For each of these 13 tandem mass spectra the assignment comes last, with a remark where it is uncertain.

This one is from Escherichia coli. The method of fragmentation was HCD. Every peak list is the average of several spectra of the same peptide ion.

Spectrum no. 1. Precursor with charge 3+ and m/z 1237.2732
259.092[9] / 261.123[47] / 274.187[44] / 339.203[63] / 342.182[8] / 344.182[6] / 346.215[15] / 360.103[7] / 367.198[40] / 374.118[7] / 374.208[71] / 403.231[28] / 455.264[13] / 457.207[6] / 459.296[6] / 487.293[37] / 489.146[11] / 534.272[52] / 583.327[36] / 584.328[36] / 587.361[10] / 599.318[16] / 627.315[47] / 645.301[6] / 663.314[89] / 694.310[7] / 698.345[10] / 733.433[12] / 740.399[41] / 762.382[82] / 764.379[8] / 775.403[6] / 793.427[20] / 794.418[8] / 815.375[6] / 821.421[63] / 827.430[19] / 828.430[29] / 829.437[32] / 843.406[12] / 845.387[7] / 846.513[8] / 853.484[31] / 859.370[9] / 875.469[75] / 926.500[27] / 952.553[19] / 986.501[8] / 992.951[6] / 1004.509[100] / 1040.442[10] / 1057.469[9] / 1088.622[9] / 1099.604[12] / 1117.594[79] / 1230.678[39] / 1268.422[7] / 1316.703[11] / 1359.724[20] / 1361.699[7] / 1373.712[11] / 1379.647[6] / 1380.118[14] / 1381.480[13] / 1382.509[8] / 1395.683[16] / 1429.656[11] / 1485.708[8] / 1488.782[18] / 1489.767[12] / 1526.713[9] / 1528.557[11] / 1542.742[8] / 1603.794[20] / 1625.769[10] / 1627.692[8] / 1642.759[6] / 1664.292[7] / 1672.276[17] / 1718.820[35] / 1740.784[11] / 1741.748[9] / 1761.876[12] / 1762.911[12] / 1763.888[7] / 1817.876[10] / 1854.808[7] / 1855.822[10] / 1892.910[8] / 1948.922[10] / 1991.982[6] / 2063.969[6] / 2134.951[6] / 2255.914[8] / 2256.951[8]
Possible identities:
1. Q(-17.03)VGVP(+15.99)YIIVFLNKC(+57.02)DM(+15.99)VDDEELLELVEMEVR: 99%
Ions assigned:
259.092  internal EE
274.187  y2
339.203  a4
360.103  internal DDE
367.198  b4
374.118  internal DEE
403.231  y3
489.146  internal DDEE
534.272  y4
645.301  y5-H2O
663.314  y5
762.382  y6
875.469  y7
986.501  y8-H2O
1004.509  y8
1117.594  y9
1230.678  y10
1359.724  y11
1603.794  y13
1718.820  y14
1817.876  y15
1991.982  b17

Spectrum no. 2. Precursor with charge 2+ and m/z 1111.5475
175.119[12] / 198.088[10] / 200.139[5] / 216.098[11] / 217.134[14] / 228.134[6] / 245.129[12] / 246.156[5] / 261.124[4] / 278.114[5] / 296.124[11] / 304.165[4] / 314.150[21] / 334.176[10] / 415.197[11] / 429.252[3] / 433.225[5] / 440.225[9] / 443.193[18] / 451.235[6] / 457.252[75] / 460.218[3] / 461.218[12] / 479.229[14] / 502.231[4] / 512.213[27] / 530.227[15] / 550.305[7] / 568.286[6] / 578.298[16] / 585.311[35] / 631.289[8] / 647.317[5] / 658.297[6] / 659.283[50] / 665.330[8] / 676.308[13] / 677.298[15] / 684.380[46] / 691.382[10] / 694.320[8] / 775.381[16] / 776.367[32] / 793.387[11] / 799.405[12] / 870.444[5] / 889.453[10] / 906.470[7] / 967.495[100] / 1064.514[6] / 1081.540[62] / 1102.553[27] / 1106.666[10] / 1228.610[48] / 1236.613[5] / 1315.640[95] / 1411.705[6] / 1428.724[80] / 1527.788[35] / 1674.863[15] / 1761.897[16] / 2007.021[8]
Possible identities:
1. Q(+0.98)SPFSFVLSFNPADVQPNAR: 99%
Protein match: Uncharacterized lipoprotein YbaY (ybaY, P77717)
Ions assigned:
175.119  y1
200.139  internal VQ-CO
217.134  internal PF-CO
228.134  internal VQ
245.129  internal PF
246.156  y2
296.124  b3-H2O
334.176  internal SFV
440.225  y4-NH3
443.193  b4-H2O
457.252  y4
479.229  internal PFSF
530.227  b5-H2O
568.286  y5-NH3
578.298  internal PFSFV
585.311  y5
677.298  b6-H2O
684.380  y6
691.382  internal PFSFVL
776.367  b7-H2O
799.405  y7
870.444  y8
889.453  b8-H2O
967.495  y9
1064.514  y10-NH3
1081.540  y10
1102.553  parent-H2O^2
1228.610  y11
1315.640  y12
1411.705  y13-NH3
1428.724  y13
1527.788  y14
1674.863  y15
1761.897  y16

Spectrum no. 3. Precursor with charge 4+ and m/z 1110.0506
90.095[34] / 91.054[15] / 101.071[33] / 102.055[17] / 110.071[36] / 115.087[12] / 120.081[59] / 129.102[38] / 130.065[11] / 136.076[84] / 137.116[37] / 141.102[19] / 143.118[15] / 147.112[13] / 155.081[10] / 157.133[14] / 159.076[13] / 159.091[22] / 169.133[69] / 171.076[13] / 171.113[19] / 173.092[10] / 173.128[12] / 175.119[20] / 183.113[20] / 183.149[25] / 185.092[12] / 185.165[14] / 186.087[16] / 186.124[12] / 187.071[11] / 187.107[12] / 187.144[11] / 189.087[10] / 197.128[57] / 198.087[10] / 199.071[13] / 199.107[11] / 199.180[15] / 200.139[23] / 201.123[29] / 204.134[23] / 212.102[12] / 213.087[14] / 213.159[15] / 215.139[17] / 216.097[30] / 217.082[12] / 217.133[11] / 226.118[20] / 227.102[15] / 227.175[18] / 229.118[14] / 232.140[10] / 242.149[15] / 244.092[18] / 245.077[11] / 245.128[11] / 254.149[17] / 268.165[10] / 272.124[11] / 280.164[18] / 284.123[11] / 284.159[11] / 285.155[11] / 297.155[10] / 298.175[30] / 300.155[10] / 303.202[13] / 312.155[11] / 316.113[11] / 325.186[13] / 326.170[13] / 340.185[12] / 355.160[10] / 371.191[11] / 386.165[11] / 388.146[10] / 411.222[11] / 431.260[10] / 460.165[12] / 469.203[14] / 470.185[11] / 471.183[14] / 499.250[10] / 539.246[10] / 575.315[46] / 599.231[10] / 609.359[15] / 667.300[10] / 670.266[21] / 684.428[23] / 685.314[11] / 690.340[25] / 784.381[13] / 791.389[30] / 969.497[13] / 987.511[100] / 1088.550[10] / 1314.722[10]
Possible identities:
1. Q(-17.03)VSGDEAYLEAAPLAELHAPAGM(+15.99)ILPVTSGDYAIPVTN(+0.98)GSGAVGK: 90%
Protein match: Outer membrane protein assembly factor BamC (bamC, P0A903)
Ions assigned:
102.055  immonium E
110.071  immonium H
129.102  y1-H2O
136.076  immonium Y
147.112  y1
183.113  a2
186.124  y2-H2O
187.107  y2-NH3
198.087  internal SGA-H2O
204.134  y2
216.097  internal SGA
226.118  internal PAG
272.124  internal EAA
280.164  internal PVT-H2O
285.155  internal GAVG
297.155  internal APAG
298.175  internal PVT
303.202  y3
316.113  internal DEA
355.160  b4
411.222  internal PLAE
431.260  y5
470.185  b5
575.315  y7
599.231  b6
670.266  b7
690.340  y8
791.389  y9
969.497  y11-H2O
987.511  y11

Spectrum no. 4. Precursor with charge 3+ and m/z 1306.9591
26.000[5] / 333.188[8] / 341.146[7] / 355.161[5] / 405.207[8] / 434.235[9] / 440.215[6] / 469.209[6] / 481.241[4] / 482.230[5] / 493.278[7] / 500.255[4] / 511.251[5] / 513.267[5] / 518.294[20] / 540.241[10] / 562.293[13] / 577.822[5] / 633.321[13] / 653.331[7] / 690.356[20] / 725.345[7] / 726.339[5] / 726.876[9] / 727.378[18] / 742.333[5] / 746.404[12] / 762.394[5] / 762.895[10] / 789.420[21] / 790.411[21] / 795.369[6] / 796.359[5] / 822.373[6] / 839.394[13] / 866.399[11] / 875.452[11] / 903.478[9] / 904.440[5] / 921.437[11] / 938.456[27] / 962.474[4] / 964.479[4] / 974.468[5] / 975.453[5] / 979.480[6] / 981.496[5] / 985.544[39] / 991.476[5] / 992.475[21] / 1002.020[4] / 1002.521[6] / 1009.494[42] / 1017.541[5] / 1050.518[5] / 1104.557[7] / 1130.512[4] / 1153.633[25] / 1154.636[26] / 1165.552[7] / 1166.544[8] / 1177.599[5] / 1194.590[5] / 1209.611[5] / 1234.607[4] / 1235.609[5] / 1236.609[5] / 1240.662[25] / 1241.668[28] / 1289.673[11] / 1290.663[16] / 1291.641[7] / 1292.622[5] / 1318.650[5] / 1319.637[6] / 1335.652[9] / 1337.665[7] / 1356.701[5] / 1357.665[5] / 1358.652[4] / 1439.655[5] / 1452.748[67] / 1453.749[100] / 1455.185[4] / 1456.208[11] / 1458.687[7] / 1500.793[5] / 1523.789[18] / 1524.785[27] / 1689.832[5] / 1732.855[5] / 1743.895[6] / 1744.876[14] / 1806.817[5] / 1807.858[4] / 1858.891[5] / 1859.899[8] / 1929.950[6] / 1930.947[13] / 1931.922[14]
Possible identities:
1. PVSTNPENVAPQTPEQ(+0.98)N(+0.98)AIADGYAPDSPAPVVQQTSAR: 95%
Protein match: Outer membrane protein TolC (tolC, P02930)
Ions assigned:
333.188  y3
341.146  internal NPE
434.235  y4
440.215  internal PENV
481.241  b5-H2O
482.230  b5-NH3
493.278  y9^2
511.251  internal PENVA
562.293  y5
690.356  y6
725.345  b7
726.339  b7 M+1
726.876  y14^2
762.394  y15^2
789.420  y7
790.411  y7 M+1
822.373  b8-NH3
839.394  b8
921.437  b9-NH3
938.456  b9
981.496  a10
985.544  y9
991.476  b10-H2O
992.475  b10-NH3
1009.494  b10
1153.633  y11
1154.636  y11 M+1
1234.607  b12
1235.609  b12 M+1
1236.609  b12 M+2
1240.662  y12
1241.668  y12 M+1
1292.622  y25^2
1335.652  b13
1452.748  y14
1453.749  y14 M+1
1523.789  y15
1524.785  y15 M+1
1858.891  y18
1859.899  y18 M+1
1929.950  y19
1930.947  y19 M+1
1931.922  y19 M+2

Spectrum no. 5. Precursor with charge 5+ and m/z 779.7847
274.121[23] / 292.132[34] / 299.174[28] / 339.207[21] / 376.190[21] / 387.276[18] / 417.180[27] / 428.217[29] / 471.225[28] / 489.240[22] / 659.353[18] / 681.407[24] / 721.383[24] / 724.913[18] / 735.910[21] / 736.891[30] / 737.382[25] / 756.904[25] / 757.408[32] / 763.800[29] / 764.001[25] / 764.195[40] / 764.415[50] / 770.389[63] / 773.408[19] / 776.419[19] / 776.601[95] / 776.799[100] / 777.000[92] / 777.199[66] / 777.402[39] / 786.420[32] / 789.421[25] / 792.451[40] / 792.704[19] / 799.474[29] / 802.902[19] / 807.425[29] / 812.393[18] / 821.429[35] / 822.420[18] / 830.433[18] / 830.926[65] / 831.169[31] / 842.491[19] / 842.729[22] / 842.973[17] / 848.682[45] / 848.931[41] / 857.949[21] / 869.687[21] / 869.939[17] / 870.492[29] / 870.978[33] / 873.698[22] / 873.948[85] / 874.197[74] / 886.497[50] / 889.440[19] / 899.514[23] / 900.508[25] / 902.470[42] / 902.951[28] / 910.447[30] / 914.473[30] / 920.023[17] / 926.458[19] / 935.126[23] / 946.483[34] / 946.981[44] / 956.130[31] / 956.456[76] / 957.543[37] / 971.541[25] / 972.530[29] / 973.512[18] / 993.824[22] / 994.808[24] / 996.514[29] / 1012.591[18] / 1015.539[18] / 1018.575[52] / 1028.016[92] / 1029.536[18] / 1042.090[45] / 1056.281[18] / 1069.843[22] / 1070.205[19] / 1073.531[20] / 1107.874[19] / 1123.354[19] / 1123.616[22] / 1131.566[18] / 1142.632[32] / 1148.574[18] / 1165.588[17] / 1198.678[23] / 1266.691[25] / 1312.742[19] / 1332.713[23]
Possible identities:
1. Q(-17.03)YITALNIIHYM(+15.99)HDKYSYEASLM(+15.99)ALHDRDVIR: 90%
Protein match: Formate acetyltransferase 1 (pflB, P09373)
Ions assigned:
387.276  y3
471.225  b4-H2O
489.240  b4
721.383  y12^2
724.913  y13-CH4SO^2
756.904  y13^2
757.408  y13^2 M+1
770.389  b7-NH3
773.408  y6
789.421  y14-CH4SO^2
812.393  y20^3
821.429  y14^2
900.508  b8
902.951  y15^2
914.473  y16-CH4SO^2
946.483  y16^2
946.981  y16^2 M+1
996.514  b9-NH3
1028.016  y17^2

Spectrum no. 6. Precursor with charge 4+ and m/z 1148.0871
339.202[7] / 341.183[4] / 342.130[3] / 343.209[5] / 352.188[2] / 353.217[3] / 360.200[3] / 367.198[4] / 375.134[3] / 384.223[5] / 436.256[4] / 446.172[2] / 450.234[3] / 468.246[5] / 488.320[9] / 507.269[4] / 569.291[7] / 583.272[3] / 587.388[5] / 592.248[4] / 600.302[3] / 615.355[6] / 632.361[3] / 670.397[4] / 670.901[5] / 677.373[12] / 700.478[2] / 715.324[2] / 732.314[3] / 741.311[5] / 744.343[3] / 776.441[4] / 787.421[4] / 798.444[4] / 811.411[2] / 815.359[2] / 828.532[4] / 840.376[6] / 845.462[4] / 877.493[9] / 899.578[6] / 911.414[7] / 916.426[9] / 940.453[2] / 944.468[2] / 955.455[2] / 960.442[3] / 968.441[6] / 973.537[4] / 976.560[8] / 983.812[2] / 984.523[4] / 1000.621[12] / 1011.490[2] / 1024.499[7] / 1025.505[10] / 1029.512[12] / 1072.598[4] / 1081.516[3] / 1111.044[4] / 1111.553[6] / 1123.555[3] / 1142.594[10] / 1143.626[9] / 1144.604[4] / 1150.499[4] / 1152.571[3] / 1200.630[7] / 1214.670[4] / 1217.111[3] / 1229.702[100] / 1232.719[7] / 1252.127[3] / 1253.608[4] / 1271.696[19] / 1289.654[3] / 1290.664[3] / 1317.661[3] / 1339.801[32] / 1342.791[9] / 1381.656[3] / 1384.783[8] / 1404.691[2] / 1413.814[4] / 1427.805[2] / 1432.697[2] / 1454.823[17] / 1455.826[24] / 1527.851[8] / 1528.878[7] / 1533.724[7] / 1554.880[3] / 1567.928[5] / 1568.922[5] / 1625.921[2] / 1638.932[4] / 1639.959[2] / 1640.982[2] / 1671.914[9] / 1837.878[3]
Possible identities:
1. QGVVTDN(+0.98)GN(+0.98)VILDVHGMEILDPIAMEN(+0.98)AINAIPGVVTVGLFANR: 35%
2. QGVVTDN(+0.98)GNVILDVHGMEILDPIAMEN(+0.98)AIN(+0.98)AIPGVVTVGLFANR: 30%
3. QGVVTDN(+0.98)GN(+0.98)VILDVHGMEILDPIAMENAIN(+0.98)AIPGVVTVGLFANR: 20%
Too few site-determining ions to place the modification firmly.
Protein match: Ribose-5-phosphate isomerase A (rpiA, P0A7Z0)
Ions assigned (first sequence):
339.202  internal AIPG
353.217  internal PGVV
360.200  y3
367.198  b4-NH3
384.223  b4
468.246  b5-NH3
507.269  y4
583.272  b6-NH3
600.302  b6
615.355  y12^2
677.373  y6
715.324  b7
776.441  y7
877.493  y8
968.441  b10-H2O
976.560  y9
1081.516  b11-H2O
1111.553  b21^2
1229.702  y12
1252.127  b24^2
1317.661  b25^2
1342.791  y13
1413.814  y14
1527.851  y15
1528.878  y15 M+1

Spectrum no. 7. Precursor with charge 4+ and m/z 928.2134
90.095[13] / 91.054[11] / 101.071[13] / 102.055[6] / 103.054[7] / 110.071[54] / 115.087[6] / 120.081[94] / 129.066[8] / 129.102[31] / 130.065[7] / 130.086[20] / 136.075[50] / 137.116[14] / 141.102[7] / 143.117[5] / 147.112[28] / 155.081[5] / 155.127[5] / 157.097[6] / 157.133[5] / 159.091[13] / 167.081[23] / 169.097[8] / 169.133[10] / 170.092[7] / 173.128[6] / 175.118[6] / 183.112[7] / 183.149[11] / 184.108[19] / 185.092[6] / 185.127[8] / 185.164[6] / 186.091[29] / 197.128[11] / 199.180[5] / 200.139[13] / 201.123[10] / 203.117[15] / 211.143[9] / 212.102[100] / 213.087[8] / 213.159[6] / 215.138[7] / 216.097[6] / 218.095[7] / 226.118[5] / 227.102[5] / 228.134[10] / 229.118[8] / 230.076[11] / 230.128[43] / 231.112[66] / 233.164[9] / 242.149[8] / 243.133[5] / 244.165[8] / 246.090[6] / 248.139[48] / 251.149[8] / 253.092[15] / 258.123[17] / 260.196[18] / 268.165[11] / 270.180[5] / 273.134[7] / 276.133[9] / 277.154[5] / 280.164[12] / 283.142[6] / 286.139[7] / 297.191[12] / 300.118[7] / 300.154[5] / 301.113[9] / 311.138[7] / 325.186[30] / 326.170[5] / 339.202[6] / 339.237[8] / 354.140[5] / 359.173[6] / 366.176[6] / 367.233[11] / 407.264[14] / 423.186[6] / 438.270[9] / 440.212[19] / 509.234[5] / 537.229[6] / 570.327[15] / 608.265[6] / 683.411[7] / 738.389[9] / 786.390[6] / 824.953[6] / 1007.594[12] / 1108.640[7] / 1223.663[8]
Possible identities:
1. QFPNIDNAYM(+15.99)ELGTNRADAVLHDTPNILYFIK: 90%
Protein match: Glutamine-binding periplasmic protein (glnH, P0AEQ3)
Ions assigned:
101.071  a1
102.055  immonium E
110.071  immonium H
120.081  immonium F
129.102  y1-H2O
130.086  y1-NH3
136.075  immonium Y
147.112  y1
248.139  a2
258.123  b2-H2O
260.196  y2
276.133  b2
277.154  y4-NH3^2
286.139  internal DAV
300.154  internal ELG
301.113  internal DNA
325.186  internal PNI
354.140  internal HDT
359.173  internal FPN
366.176  internal LHD
407.264  y3
438.270  internal PNIL
440.212  internal PNID
570.327  y4
683.411  y5
1007.594  y8
1108.640  y9
1223.663  y10

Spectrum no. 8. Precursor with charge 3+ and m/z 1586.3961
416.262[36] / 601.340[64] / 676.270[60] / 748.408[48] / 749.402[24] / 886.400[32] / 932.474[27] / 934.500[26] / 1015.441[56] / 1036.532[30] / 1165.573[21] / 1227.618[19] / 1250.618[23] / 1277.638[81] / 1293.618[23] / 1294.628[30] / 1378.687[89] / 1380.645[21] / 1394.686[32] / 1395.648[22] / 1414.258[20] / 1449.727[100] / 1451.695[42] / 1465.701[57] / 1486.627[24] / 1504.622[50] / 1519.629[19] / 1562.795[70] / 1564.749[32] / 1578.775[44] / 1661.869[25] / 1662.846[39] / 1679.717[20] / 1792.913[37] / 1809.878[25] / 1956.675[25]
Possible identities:
1. QPEHSN(+0.98)PLEC(+57.02)DTLC(+57.02)FM(+15.99)GTTVVSGTAQAM(+15.99)VIATGANTWFGQLAGR: 60%
2. none of these: 40%
Ions assigned:
416.262  y4
601.340  y6
676.270  b6-H2O
748.408  y7
749.402  y7 M+1
886.400  b8-H2O
934.500  y8
1015.441  b9-H2O
1277.638  y12
1378.687  y13
1449.727  y14
1504.622  b13-H2O
1562.795  y15
1661.869  y16
1662.846  y16 M+1

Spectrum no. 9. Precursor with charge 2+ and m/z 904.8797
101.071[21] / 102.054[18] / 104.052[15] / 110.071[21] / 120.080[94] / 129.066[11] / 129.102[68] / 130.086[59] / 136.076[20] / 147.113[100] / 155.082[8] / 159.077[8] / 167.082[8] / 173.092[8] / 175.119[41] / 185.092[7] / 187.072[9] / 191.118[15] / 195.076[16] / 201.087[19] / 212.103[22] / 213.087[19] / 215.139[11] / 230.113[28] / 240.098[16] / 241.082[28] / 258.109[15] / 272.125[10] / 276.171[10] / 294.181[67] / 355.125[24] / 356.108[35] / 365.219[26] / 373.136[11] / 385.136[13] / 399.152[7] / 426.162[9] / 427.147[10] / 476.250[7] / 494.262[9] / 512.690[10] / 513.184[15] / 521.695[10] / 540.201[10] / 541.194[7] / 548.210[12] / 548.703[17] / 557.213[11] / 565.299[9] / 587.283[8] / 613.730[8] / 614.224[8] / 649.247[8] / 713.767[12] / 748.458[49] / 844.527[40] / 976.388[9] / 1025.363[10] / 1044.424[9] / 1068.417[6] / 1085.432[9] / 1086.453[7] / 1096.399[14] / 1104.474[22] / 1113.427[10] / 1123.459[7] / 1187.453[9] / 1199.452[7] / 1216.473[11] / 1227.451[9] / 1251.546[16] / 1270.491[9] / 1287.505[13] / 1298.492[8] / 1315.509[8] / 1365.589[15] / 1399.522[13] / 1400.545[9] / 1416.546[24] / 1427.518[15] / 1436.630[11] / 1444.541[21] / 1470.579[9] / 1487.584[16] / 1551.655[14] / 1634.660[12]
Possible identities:
1. QEDANFSNNAMAEAFK, carrying a sodium ion in place of a proton (+21.982 Da) at an undetermined site: 99%
Protein match: Small ribosomal subunit protein bS1 (rpsA, P0AG67)
Ions assigned:
101.071  a1
102.054  immonium E
104.052  immonium M
120.080  immonium F
129.102  y1-H2O
130.086  y1-NH3
147.113  y1
159.077  internal DA-CO
187.072  internal DA
230.113  a2
240.098  b2-H2O
241.082  b2-NH3
258.109  b2
276.171  y2-H2O
294.181  y2
355.125  b3-H2O
356.108  b3-NH3
365.219  y3
373.136  b3
426.162  b4-H2O
427.147  b4-NH3
540.201  b5-H2O
541.194  b5-NH3
587.283  y5
1104.474  y10
1251.546  y11
1365.589  y12
1416.546  a13
1427.518  b13-NH3
1436.630  y13
1444.541  b13
1551.655  y14

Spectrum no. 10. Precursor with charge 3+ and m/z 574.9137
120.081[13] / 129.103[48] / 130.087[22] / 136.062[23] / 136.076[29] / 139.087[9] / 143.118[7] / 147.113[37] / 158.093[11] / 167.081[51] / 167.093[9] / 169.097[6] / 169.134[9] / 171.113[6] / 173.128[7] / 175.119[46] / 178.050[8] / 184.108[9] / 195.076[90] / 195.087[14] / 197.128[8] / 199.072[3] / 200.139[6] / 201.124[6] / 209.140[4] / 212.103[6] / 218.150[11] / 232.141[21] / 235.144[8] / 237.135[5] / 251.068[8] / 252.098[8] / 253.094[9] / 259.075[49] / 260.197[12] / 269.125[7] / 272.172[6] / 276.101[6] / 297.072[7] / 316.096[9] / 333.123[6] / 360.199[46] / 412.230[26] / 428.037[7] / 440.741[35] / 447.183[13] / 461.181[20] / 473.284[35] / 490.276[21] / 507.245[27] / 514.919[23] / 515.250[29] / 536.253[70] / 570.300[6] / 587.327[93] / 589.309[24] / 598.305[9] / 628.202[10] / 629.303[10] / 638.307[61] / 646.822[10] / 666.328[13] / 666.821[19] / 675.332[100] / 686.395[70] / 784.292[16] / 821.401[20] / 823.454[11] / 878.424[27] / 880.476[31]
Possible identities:
1. QM(+15.99)GN(+0.98)S(+79.97)EVGHVNLGAGR: 99%
Protein match: 2,3-bisphosphoglycerate-independent phosphoglycerate mutase (gpmI, P37689)
Ions assigned:
143.118  internal LG-CO
158.093  y1-NH3
167.093  internal GH-CO
171.113  internal LG
175.119  y1
195.087  internal GH
209.140  internal HV-CO
212.103  b2-CH4SO
232.141  y2
237.135  internal HV
259.075  b2-NH3
269.125  b3-CH4SO
276.101  b2
316.096  b3-NH3
333.123  b3
360.199  y4
412.230  y8^2
440.741  y9^2
473.284  y5
490.276  y10^2
570.300  y6-NH3
587.327  y6
589.309  y12-H3PO4^2
646.822  y13-H3PO4^2
675.332  y14-H3PO4^2
686.395  y7
823.454  y8
880.476  y9

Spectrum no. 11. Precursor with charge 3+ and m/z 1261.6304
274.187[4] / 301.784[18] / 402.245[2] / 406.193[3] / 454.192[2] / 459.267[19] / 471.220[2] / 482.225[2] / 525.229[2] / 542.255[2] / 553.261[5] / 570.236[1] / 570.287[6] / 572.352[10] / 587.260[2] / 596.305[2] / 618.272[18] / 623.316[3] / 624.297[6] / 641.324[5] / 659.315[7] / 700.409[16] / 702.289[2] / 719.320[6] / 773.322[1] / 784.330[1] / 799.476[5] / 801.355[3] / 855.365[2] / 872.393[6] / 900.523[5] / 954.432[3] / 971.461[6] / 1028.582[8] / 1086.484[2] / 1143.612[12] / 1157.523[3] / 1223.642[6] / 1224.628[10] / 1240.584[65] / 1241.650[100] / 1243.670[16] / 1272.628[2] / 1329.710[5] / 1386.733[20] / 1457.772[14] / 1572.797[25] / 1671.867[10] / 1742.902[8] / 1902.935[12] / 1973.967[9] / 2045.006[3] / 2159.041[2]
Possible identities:
1. PTTVNGGTVHFKGEVVN(+0.98)AAC(+57.02)AVDAGSVDQTVQLGQVR: 50%
2. PTTVN(+0.98)GGTVHFKGEVVNAAC(+57.02)AVDAGSVDQTVQLGQVR: 50%
Too few site-determining ions to place the modification firmly.
Ions assigned (first sequence):
274.187  y2
402.245  y3
459.267  y4
553.261  b6-NH3
570.287  b6
572.352  y5
700.409  y6
799.476  y7
900.523  y8
1028.582  y9
1143.612  y10
1272.628  y25^2
1329.710  y12
1386.733  y13
1457.772  y14
1572.797  y15
1671.867  y16
1742.902  y17
1902.935  y18
1973.967  y19
2045.006  y20

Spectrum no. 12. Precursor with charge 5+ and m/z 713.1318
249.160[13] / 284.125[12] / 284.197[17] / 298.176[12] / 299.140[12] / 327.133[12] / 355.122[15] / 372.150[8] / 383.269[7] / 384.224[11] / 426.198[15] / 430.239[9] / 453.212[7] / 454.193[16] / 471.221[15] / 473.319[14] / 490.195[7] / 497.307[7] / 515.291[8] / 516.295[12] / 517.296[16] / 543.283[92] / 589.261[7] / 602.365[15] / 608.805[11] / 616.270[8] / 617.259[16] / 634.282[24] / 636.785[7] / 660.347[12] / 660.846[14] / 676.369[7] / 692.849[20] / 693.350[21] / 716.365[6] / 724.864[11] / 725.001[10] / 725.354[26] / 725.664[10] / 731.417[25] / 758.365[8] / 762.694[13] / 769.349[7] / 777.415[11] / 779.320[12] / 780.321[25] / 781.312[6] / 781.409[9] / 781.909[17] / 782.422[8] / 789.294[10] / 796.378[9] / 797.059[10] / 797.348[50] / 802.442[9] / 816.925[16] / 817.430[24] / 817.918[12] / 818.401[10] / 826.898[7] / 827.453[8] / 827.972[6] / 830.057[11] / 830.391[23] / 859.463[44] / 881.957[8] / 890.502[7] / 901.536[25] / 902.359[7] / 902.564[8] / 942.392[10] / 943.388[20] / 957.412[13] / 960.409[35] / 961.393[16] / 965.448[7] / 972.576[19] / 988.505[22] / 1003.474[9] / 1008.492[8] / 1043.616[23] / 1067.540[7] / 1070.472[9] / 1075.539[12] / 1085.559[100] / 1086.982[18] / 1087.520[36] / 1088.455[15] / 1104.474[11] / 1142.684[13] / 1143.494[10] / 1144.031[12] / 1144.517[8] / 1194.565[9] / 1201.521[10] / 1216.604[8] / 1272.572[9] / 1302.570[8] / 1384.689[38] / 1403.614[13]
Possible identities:
1. QENVYYYITTLN(+0.98)ENYHMPAMPEGAEEGIRK: 90%
2. QENVYYYITTLNEN(+0.98)YHMPAMPEGAEEGIRK: 10%
Too few site-determining ions to place the modification firmly.
Protein match: Pyruvate dehydrogenase E1 component (aceE, P0AFG8)
Ions assigned (first sequence):
284.125  internal PEG
299.140  internal YY-CO
327.133  internal YY
355.122  b3-NH3
372.150  b3
426.198  internal VYY
430.239  y8^2
453.212  b4-H2O
454.193  b4-NH3
471.221  b4
473.319  y4
490.195  internal YYY
543.283  y10^2
589.261  internal VYYY
602.365  y5
608.805  y11^2
616.270  b5-H2O
617.259  b5-NH3
634.282  b5
692.849  y13^2
693.350  y13^2 M+1
731.417  y6
758.365  y14^2
769.349  a6
780.321  b6-NH3
781.312  b6-NH3 M+1
797.348  b6
802.442  y7
826.898  y15^2
830.391  y22^3
859.463  y8
942.392  b7-H2O
943.388  b7-NH3
960.409  b7
965.448  y17^2
988.505  y9
1067.540  y10-H2O
1085.559  y10
1144.031  y20^2
1144.517  y20^2 M+1
1194.565  y21^2
1216.604  y11
1384.689  y13

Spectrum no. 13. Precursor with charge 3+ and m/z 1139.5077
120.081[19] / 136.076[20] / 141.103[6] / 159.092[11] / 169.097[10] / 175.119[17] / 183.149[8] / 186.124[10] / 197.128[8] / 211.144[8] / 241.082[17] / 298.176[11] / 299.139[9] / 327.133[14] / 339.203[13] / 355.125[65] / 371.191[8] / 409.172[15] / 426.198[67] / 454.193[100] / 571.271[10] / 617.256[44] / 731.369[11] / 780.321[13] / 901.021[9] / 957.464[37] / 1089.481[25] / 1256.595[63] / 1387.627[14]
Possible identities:
1. Q(-17.03)ENVYYYITTLNEN(+0.98)YHMPAMPEGAEEGIR: 45%
2. Q(-17.03)ENVYYYITTLN(+0.98)ENYHMPAMPEGAEEGIR: 45%
Too few site-determining ions to place the modification firmly.
Protein match: Pyruvate dehydrogenase E1 component (aceE, P0AFG8)
Ions assigned (first sequence):
136.076  immonium Y
141.103  internal PA-CO
169.097  internal PA
175.119  y1
241.082  b2
327.133  a3
355.125  b3
426.198  a4
454.193  b4
571.271  y11-H2O^2
617.256  b5
731.369  y7
780.321  b6
957.464  y9
1256.595  y12
1387.627  y13